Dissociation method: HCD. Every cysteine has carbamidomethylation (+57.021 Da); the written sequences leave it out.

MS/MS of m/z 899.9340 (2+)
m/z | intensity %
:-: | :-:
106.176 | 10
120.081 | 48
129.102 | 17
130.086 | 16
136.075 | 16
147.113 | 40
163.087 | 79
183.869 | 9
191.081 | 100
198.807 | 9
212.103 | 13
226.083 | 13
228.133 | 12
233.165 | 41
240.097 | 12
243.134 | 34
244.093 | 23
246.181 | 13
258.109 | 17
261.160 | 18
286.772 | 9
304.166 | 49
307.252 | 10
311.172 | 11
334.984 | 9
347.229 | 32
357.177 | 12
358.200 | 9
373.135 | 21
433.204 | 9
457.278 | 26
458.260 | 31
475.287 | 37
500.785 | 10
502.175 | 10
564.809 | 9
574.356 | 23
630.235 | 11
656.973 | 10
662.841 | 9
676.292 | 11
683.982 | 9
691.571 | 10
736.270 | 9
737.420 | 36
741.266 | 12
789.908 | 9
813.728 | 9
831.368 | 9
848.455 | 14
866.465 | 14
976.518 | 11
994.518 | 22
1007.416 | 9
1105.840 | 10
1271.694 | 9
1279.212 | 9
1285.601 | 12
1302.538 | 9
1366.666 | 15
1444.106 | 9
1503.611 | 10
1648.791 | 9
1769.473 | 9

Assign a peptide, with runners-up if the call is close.
[Carbamyl]-FIENEEQEYVQTVK [99%]

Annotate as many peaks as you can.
{"y1": 147.113, "y2": 246.181, "y3": 347.229, "y4": 475.287, "y5": 574.356, "y6": 737.420, "y7": 866.465, "y8": 994.518, "b1": 191.081, "b2": 304.166, "b3": 433.204, "b5": 676.292, "y1-H2O": 129.102, "y1-NH3": 130.086, "y4-H2O": 457.278, "y4-NH3": 458.260, "y7-H2O": 848.455, "y8-H2O": 976.518, "a1": 163.087, "internal-EN-H2O": 226.083, "internal-VQ": 228.133, "internal-EQ-H2O": 240.097, "internal-IE": 243.134, "internal-EN": 244.093, "internal-EQ": 258.109, "internal-IEN": 357.177, "internal-ENE": 373.135, "internal-ENEE": 502.175, "imm. F": 120.081, "imm. Y": 136.075}